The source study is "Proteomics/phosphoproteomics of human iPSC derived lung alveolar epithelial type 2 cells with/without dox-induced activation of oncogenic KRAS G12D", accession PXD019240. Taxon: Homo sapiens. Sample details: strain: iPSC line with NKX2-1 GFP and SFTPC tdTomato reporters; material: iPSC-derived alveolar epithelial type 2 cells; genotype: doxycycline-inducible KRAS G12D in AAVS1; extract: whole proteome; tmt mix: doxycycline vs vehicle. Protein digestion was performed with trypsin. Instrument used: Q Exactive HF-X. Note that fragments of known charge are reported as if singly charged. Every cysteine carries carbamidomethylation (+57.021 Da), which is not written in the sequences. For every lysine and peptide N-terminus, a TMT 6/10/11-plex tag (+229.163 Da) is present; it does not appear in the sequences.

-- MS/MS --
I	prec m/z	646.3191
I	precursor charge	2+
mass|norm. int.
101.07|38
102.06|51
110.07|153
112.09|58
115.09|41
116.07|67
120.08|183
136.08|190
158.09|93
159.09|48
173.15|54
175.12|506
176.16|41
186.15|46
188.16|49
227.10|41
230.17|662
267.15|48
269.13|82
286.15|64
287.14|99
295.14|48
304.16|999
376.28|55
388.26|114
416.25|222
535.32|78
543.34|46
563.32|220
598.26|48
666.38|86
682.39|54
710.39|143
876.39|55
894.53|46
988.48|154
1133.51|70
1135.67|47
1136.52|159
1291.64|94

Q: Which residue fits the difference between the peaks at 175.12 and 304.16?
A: Measured gap 129.04 versus residue mass 129.04: a match to glutamate (E).

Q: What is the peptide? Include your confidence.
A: WFFYDER, almost certain

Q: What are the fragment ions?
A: 304.16 [y2]; 230.17 [tag ion]; 175.12 [y1]; 416.25 [b1]; 563.32 [b2]; 136.08 [imm. Y]; 120.08 [imm. F]; 988.48 [b5]; 710.39 [b3]; 388.26 [a1]; 287.14 [y2-NH3]; 1291.64 [precursor]; 158.09 [y1-NH3]; 535.32 [a2]; 286.15 [y2-H2O]; 112.09 [imm. R-NH3]; 876.39 [y6]; 682.39 [a3]; 102.06 [imm. E]; 295.14 [internal FF]; 159.09 [imm. W]; 267.15 [internal FF-CO]

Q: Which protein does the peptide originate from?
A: TBC1 domain family member 2A (TBC1D2, Q9BYX2), residues 68 to 74.